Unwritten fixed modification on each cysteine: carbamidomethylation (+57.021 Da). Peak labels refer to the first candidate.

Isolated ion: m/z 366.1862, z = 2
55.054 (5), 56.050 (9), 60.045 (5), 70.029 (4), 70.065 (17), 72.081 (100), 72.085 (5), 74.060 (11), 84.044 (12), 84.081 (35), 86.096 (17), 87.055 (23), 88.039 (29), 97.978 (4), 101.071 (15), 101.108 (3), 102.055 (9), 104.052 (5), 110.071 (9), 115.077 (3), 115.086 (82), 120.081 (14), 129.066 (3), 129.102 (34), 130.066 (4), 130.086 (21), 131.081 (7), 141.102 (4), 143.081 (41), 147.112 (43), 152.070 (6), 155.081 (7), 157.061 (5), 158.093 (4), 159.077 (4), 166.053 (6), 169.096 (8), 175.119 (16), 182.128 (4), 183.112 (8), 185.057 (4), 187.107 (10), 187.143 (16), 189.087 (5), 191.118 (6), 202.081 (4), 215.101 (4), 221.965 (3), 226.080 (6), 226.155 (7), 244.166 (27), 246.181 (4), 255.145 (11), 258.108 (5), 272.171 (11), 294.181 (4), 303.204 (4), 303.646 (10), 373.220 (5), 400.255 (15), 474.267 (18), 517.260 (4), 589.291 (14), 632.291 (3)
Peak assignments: 115.086 (a2) | 143.081 (b2) | 88.039 (imm. D) | 474.267 (y4) | 70.065 (imm. P) | 175.119 (y1) | 589.291 (y5) | 74.060 (imm. T) | 272.171 (y2) | 255.145 (y2-NH3) | 373.220 (y3) | 258.108 (b3) | 158.093 (y1-NH3)
Assignment: AADTTPR [0.99]
PTMs: none
Elemental formula: C29H50N10O12
Precursor error: -4.3 ppm
Matched intensity: 31%
Cleavages seen: 5 of 6
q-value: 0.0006
Residues whose order the peaks leave open: none

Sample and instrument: The study's record names Caenorhabditis elegans and Homo sapiens. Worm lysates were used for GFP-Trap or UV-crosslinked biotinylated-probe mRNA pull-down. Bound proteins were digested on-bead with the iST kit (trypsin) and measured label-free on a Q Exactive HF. Digested with trypsin. Fragmentation was carried out by HCD, with Q Exactive HF as the instrument.